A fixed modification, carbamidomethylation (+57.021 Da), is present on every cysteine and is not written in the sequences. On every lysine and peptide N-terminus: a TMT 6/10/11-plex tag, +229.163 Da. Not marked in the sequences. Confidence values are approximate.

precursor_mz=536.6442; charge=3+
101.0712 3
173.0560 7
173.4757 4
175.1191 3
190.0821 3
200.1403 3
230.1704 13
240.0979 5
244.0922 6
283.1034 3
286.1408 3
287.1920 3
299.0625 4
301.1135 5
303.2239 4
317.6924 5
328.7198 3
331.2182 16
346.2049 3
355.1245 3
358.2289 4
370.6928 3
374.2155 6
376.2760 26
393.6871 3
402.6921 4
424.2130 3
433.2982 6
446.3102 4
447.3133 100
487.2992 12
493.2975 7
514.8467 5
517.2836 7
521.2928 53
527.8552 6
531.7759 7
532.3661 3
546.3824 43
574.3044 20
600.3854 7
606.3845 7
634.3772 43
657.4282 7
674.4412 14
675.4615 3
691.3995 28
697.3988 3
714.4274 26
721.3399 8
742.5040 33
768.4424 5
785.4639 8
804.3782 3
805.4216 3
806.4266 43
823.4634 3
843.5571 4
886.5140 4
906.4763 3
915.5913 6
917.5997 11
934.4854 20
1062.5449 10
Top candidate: AGYIGDQQVAK
Est. probability: 99%
PTMs: only the fixed ones
Theoretical neutral mass: 1606.9085 Da
Precursor mass error: +1.4 ppm
Explained intensity: 60%
Precursor neutral mass: 1606.911 Da
Peak assignments: Q immonium = 101.07 | int(GD) = 173.06 | intact tag = 230.17 | int(DQ) = 244.09 | int(IGD) = 286.14 | int(GDQ) = 301.11 | b2 = 358.23 | y1 = 376.28 | y2 = 447.31 | a3 = 493.30 | b3 = 521.29 | y3 = 546.38 | a4 = 606.38 | b4 = 634.38 | y4 = 674.44 | b5 = 691.40 | b6 = 806.43 | b7 = 934.49 | b8 = 1062.54

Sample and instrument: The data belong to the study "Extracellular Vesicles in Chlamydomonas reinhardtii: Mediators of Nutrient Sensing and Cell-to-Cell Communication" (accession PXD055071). The analysed material came from Chlamydomonas reinhardtii. The sample: material: extracellular vesicles from culture medium. Proteolysis was carried out with trypsin. MS instrument: Orbitrap Fusion | fragmentation: HCD.